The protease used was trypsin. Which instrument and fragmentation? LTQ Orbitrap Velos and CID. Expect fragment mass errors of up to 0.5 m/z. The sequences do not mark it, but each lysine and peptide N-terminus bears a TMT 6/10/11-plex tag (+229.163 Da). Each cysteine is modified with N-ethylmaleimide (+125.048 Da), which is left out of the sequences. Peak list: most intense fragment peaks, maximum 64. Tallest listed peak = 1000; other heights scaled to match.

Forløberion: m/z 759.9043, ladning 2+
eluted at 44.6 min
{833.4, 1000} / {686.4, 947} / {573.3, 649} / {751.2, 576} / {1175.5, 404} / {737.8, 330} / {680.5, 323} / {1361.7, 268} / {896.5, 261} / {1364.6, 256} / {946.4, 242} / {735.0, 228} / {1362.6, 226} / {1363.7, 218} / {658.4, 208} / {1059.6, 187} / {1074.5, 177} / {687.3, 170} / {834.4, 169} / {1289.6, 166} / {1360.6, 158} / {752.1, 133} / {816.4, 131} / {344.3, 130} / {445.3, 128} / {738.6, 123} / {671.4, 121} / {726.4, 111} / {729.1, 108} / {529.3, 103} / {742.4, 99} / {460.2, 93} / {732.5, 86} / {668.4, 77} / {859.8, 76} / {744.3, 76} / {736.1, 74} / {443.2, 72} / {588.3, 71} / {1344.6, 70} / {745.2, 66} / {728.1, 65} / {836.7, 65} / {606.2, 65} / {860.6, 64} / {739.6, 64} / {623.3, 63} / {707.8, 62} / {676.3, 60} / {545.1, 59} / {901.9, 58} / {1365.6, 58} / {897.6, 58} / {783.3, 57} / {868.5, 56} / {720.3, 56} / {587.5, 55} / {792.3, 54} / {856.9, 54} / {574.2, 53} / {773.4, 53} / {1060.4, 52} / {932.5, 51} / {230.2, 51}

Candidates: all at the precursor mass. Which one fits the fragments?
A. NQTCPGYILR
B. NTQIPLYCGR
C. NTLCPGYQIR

Candidate B. The counts of b and y ions that match are 6 for A, 16 for B and 6 for C.

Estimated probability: 99%
Marked peaks: b1 = 344.3, y3-NH3 = 443.2, b2 = 445.3, y3 = 460.2, b3 = 573.3, b3 13C = 574.2, y9 2+ = 588.3, y4-NH3 = 606.2, y4 = 623.3, a4 = 658.4, b4-H2O = 668.4, b4 = 686.4, b4 13C = 687.3, precursor-H2O 2+ = 751.2, b5 = 783.3, y6-NH3 = 816.4, y6 = 833.4, y6 13C = 834.4, a6 = 868.5, b6 = 896.5, b6 13C = 897.6, y7 = 946.4, b7 = 1059.6, y8 = 1074.5, y9 = 1175.5, b9 = 1344.6